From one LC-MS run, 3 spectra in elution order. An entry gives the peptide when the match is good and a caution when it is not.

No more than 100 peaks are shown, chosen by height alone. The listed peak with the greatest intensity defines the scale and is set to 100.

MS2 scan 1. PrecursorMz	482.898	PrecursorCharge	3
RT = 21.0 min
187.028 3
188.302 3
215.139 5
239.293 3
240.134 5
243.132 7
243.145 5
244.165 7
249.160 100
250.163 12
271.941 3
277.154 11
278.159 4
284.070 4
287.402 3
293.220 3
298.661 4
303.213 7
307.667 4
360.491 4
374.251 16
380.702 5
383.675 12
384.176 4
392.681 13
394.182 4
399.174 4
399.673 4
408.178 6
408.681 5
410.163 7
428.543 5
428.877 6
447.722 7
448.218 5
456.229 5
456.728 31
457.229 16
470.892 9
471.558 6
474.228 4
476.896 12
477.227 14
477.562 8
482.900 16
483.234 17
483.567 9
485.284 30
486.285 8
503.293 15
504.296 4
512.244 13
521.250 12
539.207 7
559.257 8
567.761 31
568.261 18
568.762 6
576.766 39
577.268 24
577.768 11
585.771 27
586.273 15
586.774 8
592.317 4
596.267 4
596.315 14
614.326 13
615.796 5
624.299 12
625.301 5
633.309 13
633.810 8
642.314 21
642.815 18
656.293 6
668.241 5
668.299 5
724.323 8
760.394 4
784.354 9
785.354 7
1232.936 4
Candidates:
#1 YLEEKGAEEAKR with an aluminium ion in place of three protons (+23.958 Da); the site is not settled, 0.90
What each peak is: 215.14 = int(LE-CO) | 243.13 = int(LE) | 243.15 = y4-H2O++ | 249.16 = a2 | 250.16 = a2 13C | 277.15 = b2 | 278.16 = b2 13C | 303.21 = y2 | 374.25 = y3 | 383.68 = y7-H2O++ | 384.18 = y7-H2O++ 13C | 392.68 = y7++ | 410.16 = int(KGAE[Cation:Al]) | 428.54 = y11+++ | 428.88 = y11+++ 13C | 447.72 = y8-H2O++ | 456.73 = y8++ | 457.23 = y8++ 13C | 476.90 = precursor-H2O+++ | 477.23 = precursor-NH3+++ | 477.56 = precursor-NH3+++ 13C | 482.90 = precursor+++ | 483.23 = precursor+++ 13C | 483.57 = precursor+++ 13C2 | 485.28 = y4-H2O | 486.29 = y4-H2O 13C | 503.29 = y4 | 504.30 = y4 13C | 512.24 = y9-H2O++ | 521.25 = y9++ | 576.77 = y10-H2O++ | 577.27 = y10-H2O++ 13C | 577.77 = y10-H2O++ 13C2 | 585.77 = y10++ | 586.27 = y10++ 13C | 586.77 = y10++ 13C2 | 633.31 = y11-H2O++ | 633.81 = y11-H2O++ 13C | 642.31 = y11++ | 642.82 = y11++ 13C | 656.29 = y5 | 784.35 = y7 | 785.35 = y7 13C

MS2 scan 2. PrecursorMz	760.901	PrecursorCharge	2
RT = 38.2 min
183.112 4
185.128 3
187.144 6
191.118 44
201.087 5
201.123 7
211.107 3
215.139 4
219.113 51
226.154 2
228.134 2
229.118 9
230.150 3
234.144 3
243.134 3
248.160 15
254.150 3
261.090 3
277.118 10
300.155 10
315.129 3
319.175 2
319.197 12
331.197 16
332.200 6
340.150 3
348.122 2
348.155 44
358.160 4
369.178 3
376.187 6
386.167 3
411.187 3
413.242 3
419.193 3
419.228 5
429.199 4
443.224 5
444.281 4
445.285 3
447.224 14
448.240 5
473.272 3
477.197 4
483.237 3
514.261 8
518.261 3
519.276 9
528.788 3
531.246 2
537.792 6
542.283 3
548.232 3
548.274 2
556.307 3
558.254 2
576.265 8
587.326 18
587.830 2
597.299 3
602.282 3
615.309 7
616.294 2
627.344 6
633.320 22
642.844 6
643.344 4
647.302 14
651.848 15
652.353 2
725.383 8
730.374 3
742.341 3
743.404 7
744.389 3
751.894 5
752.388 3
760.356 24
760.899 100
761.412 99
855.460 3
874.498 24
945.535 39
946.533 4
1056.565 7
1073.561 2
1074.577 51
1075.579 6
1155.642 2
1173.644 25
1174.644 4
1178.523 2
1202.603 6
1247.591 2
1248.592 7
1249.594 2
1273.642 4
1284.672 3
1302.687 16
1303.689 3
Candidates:
#1 AFEVEAIKNAEATK, 0.99
What each peak is: 185.13 = int(AI) | 191.12 = a2 | 201.09 = int(EA) | 201.12 = int(EV-CO) | 211.11 = int(EV-H2O) | 219.11 = b2 | 229.12 = int(EV) | 230.15 = y2-H2O | 248.16 = y2 | 277.12 = int(FE) | 300.16 = int(VEA) | 315.13 = int(NAE) | 319.20 = y3 | 340.15 = int(EVE-H2O) | 348.16 = b3 | 358.16 = int(EVE) | 376.19 = int(FEV) | 386.17 = int(NAEA) | 413.24 = int(VEAI) | 419.23 = a4 | 429.20 = int(EVEA) | 443.22 = int(KNAE) | 447.22 = b4 | 448.24 = y4 | 473.27 = y9++ | 519.28 = y5 | 528.79 = y10-H2O++ | 537.79 = y10++ | 548.27 = a5 | 558.25 = b5-H2O | 576.27 = b5 | 587.33 = y11++ | 587.83 = y11++ 13C | 615.31 = y6-H2O | 616.29 = y6-NH3 | 633.32 = y6 | 642.84 = y12-H2O++ | 643.34 = y12-H2O++ 13C | 647.30 = b6 | 651.85 = y12++ | 652.35 = y12++ 13C | 725.38 = y13++ | 743.40 = y7-H2O | 744.39 = y7-NH3 | 751.89 = precursor-H2O++ | 760.90 = precursor++ | 874.50 = y8 | 945.54 = y9 | 946.53 = y9 13C | 1056.57 = y10-H2O | 1073.56 = b10 | 1074.58 = y10 | 1075.58 = y10 13C | 1155.64 = y11-H2O | 1173.64 = y11 | 1174.64 = y11 13C | 1202.60 = b11 | 1273.64 = b12 | 1284.67 = y12-H2O | 1302.69 = y12 | 1303.69 = y12 13C

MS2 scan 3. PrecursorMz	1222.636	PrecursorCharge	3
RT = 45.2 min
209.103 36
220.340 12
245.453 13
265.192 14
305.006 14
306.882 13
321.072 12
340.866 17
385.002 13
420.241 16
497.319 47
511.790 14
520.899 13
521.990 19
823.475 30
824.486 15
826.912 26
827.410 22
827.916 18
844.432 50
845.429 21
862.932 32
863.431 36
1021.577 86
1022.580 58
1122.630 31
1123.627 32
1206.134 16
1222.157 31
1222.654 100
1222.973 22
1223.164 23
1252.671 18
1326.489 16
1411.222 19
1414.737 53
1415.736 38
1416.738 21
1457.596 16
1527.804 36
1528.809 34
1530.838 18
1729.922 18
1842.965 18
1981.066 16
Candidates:
#1 HAPLPVDNPPAWSAQAAVSNILYETPTPSAAPPKR picked at isotope +2, 0.70
#2 HAPLPVDNPPAWSAQAAVSN[Deamidated]ILYETPTPSAAPPKR picked at isotope +1, 0.20
Either deamidation, or the instrument picked a heavier isotope.
What each peak is under the best match: 209.10 = b2 | 497.32 = y4 | 823.48 = y8 | 824.49 = y8 13C | 826.91 = b16++ | 827.41 = b16++ 13C | 827.92 = b16++ 13C2 | 844.43 = b8 | 845.43 = b8 13C | 1021.58 = y10 | 1022.58 = y10 13C | 1122.63 = y11 | 1123.63 = y11 13C | 1414.74 = y13 | 1415.74 = y13 13C | 1416.74 = y13 13C2 | 1527.80 = y14 | 1528.81 = y14 13C

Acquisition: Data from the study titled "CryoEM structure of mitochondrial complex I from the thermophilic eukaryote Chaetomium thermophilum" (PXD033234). Sample species: Thermochaetoides thermophila. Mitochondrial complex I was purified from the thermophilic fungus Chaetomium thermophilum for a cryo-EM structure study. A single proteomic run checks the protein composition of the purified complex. Recorded for this sample: material: purified mitochondrial complex I. Proteins were proteolysed with trypsin. Fragmentation: HCD; instrument: Orbitrap Fusion Lumos.